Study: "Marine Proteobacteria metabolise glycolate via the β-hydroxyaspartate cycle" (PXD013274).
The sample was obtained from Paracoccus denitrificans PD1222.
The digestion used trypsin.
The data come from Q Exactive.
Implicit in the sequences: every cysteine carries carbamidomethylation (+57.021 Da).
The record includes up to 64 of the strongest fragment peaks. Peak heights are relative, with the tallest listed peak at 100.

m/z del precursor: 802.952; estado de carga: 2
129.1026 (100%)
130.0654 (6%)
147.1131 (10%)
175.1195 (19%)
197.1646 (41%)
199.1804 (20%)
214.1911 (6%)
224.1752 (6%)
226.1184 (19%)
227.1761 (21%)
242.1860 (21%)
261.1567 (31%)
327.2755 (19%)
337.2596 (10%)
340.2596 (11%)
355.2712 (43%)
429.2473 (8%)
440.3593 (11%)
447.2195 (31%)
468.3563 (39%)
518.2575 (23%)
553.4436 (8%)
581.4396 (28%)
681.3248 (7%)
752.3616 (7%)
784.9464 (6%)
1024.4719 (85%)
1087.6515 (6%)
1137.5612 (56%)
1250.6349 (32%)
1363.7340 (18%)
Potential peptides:
1. KLILIGNTAYAGENK 0.99
Modifications: none
Elemental formula: C72H121N19O22
Explained intensity: 87%
Bonds covered: 10 of 14
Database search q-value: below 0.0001
Species: Paracoccus denitrificans
Neutral mass: 1603.889 Da
Order not shown by the fragments: K1-L2, G6-T8, G12-E13
What each peak is: y1-18 (129.1026), y1 (147.1131), int. LI-28 (199.1804), a2 (214.1911), b2-18 (224.1752), int. LI (227.1761), b2 (242.1860), y2 (261.1567), a3 (327.2755), b3-18 (337.2596), int. LIL (340.2596), b3 (355.2712), a4 (440.3593), y4 (447.2195), b4 (468.3563), y5 (518.2575), a5 (553.4436), b5 (581.4396), y6 (681.3248), y7 (752.3616), y10 (1024.4719), b10 (1087.6515), y11 (1137.5612), y12 (1250.6349), y13 (1363.7340)